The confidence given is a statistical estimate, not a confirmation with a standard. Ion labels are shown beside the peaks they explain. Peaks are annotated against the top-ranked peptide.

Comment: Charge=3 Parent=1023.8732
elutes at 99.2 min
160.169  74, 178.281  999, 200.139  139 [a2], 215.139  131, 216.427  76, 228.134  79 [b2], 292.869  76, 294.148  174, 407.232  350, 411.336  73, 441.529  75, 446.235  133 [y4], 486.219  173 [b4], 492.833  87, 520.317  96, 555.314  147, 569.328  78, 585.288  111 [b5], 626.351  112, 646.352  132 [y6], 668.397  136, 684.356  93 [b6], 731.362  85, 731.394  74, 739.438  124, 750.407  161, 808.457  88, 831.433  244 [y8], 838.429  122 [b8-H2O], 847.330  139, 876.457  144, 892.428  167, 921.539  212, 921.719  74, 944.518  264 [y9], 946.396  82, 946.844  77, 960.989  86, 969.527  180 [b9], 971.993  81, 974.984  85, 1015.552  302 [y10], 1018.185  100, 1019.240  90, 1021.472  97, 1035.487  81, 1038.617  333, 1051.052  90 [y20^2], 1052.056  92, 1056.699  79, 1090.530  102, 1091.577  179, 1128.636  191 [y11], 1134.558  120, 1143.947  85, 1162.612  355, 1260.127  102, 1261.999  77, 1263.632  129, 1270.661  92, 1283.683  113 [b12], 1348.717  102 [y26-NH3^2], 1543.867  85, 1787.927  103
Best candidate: NIEEVVTAISNISDQTNLLALNASIEAAR (prob. 0.90)
Modified residues: none
Molecular formula: C130H221N37O48
Calculated mass: 3068.5990 Da
Error: -0.4 ppm
Explained intensity: 27%
Cleavages seen: 12 of 28
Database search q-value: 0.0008
Protein: Methyl-accepting chemotaxis protein McpC (mcpC, P54576)
Residues: 470-498
Precursor neutral mass: 3068.598 Da

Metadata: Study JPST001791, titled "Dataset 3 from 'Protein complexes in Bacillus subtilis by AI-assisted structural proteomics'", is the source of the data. The sample was prepared from Bacillus subtilis subsp. subtilis str. 168. The sample: strain: 168; material: cells, soluble proteome; treatment: in-cell crosslinking with DSSO; extract: crosslinked peptides enriched by cation exchange and size exclusion chromatography. The digesting enzyme was trypsin. Instrument | Orbitrap Fusion Lumos.